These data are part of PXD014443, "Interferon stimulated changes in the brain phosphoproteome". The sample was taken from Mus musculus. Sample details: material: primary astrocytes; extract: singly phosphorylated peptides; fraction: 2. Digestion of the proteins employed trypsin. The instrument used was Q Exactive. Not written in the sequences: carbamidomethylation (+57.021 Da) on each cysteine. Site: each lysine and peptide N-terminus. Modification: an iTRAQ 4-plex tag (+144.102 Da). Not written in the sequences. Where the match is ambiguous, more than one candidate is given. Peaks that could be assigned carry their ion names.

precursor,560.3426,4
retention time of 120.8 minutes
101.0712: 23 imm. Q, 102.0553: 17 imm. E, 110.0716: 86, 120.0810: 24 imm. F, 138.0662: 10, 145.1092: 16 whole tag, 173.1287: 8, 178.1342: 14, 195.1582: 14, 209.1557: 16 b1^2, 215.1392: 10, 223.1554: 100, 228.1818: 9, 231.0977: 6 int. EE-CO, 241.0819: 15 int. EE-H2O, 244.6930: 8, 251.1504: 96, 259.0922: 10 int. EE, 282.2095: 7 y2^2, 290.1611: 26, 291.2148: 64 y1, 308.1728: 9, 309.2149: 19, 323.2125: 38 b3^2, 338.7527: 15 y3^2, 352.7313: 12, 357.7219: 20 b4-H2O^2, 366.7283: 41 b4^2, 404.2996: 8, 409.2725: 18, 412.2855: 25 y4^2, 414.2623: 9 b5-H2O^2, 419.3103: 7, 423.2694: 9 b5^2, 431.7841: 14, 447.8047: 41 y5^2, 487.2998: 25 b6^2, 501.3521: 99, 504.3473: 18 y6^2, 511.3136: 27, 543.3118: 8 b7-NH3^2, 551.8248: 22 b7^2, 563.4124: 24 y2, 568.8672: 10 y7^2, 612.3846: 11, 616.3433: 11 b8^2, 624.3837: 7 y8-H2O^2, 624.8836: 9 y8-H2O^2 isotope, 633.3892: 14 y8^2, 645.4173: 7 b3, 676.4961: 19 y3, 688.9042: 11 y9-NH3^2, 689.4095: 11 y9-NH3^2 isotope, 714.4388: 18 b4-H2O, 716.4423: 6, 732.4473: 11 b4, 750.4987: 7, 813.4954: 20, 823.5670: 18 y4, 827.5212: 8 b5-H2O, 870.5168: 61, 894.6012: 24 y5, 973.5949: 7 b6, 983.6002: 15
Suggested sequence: KVESLQEEIAFLKK - very strong, 99%
Modifications: only the fixed ones | Chemical formula: C92[13C]12H176N22[15N]4O27 | Calculated mass: 2237.3482 Da | Precursor error: -3.1 ppm | Explained intensity: 49% | Bond coverage: 12 of 13 | Source protein: Vimentin (Vim, P20152) | Order taken from the database: V2-E3